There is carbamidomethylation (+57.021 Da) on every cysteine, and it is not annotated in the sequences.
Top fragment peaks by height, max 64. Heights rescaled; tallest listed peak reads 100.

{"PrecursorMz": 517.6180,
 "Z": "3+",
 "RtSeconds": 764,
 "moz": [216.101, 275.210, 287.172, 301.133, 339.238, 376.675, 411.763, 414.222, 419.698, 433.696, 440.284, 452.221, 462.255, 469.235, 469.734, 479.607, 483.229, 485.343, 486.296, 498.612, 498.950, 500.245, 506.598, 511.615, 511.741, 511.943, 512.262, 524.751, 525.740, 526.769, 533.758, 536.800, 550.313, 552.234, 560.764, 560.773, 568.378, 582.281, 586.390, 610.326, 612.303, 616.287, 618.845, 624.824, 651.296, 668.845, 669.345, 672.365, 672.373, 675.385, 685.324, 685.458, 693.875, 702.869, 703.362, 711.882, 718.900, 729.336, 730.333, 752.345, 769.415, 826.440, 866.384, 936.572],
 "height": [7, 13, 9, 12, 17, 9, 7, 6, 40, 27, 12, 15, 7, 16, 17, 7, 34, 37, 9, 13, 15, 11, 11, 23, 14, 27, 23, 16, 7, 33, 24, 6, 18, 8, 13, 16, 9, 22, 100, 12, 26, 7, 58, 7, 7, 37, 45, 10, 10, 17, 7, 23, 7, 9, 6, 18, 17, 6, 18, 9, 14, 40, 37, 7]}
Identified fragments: 275.21 = y2 | 485.34 = y4 | 586.39 = y5 | 685.46 = y6 | 411.76 = y7++ | 936.57 = y8 | 550.31 = y9++ | 618.85 = y10++ | 675.39 = y11++ | 718.90 = y12++ | 498.61 = y13+++ | 452.22 = b5 | 729.34 = b7 | 866.38 = b8 | 433.70 = b8++ | 483.23 = b9++ | 533.76 = b10++ | 582.28 = b11++ | 702.87 = b13++ | 568.38 = y5-H2O | 610.33 = y10-NH3++ | 524.75 = b10-H2O++ | 693.88 = b13-H2O++ | 511.62 = precursor-H2O+++ | 511.94 = precursor-NH3+++ | 339.24 = internal PLK | 440.28 = internal TPLK | 498.95 = y13+++ M+1
Sequence: GGSIHYNHVTPLKK
Estimated confidence: high, 99%
Elemental formula: C70H111N21O19
Calculated monoisotopic mass: 1549.8365 Da
Precursor error: -2.8 ppm
Bonds covered: 13 of 13
Neutral mass: 1549.832 Da
Order taken from the database: none
Probably co-isolated: SQIGNPEGPDAPNKK (3+, m/z 517.93): 500.25 = b5 | 672.37 = y6 | 769.42 = y7 | 826.44 = y8

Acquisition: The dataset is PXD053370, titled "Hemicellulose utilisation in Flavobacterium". The sample was sourced from Flavobacterium sp. F52. Conditions of this sample: strain: DSM2064 (UW101); material: whole cells; medium: minimal A medium with xyloglucan. The enzyme used for digestion was trypsin. Spectrometer: Orbitrap Fusion.